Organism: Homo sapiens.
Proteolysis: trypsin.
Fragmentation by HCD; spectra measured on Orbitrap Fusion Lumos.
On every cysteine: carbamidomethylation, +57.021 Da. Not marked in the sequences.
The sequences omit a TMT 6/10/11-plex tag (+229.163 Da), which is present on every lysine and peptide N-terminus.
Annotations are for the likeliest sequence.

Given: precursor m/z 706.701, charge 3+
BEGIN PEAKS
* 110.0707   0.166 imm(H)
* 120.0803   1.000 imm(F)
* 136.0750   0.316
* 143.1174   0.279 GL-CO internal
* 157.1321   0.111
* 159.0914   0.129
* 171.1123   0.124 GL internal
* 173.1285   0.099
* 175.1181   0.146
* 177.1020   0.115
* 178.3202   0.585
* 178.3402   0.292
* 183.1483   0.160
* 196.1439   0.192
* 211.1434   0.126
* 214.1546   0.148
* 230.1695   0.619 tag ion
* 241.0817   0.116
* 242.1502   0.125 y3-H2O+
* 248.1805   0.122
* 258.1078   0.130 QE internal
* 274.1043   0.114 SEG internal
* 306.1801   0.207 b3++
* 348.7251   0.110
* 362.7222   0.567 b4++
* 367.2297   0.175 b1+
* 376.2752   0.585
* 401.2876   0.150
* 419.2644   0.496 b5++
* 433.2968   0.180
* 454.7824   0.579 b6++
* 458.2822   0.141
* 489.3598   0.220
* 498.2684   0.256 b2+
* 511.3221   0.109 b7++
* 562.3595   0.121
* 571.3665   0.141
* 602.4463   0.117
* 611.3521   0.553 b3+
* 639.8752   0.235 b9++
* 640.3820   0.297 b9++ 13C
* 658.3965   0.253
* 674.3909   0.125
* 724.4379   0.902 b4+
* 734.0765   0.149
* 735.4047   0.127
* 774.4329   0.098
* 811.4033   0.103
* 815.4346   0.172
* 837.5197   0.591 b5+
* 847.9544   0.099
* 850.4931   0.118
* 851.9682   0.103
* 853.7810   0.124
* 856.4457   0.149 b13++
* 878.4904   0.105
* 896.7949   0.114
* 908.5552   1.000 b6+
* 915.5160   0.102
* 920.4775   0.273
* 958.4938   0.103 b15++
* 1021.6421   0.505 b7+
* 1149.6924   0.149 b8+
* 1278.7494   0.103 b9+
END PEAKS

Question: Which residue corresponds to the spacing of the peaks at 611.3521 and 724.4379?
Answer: The gap equals 113.0858 and corresponds to leucine or isoleucine (L/I), which has a residue mass of 113.0841.

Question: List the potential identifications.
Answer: {"HMLLLAIQECSEGFGLA": 0.99}